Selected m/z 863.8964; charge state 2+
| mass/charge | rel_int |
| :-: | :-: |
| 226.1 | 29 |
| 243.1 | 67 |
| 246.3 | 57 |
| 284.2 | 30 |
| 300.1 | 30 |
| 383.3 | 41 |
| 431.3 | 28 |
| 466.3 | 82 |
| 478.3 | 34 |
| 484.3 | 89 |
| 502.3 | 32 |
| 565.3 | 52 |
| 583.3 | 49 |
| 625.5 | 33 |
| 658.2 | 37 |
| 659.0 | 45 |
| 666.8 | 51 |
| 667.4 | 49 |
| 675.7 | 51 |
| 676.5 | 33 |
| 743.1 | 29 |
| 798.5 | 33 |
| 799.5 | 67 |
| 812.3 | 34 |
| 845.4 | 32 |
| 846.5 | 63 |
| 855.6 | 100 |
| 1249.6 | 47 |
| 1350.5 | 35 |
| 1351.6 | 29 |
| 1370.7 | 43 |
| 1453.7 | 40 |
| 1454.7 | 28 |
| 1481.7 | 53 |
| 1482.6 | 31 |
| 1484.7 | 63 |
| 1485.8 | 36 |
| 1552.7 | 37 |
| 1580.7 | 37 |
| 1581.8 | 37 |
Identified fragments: [(246.3, "y2"), (478.3, "y4"), (1370.7, "y11"), (1484.7, "y12"), (743.1, "y12^2"), (243.1, "b2"), (1249.6, "b10"), (625.5, "b10^2"), (1350.5, "b11"), (1481.7, "b12"), (1580.7, "b13"), (226.1, "b2-17"), (1351.6, "b11 iso1"), (1482.6, "b12 iso1"), (1485.8, "y12 iso1"), (1581.8, "b13 iso1")]
Rank 1: NQNSENNRYETMVK
Probability correct: 0.90
PTMs: none
Elemental formula: C69H111N23O27S
Theoretical neutral mass: 1725.7740 Da
Share of listed intensity explained: 37%
Cleavages seen: 6 of 13
Observed mass: 1725.778 Da
Order not fixed by the main ion series: N1-Q2, S4-E10

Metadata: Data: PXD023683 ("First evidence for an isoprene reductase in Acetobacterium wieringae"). Experimental condition: organism: enrichment culture (Acetobacterium wieringae and Comamonas sp.); material: cells; medium: H2/bicarbonate minimal medium; treatment: no isoprene; time: 10 days. Digest: trypsin. Instrument: Orbitrap Fusion Lumos, HCD. Fragment tolerance: 0.5 m/z.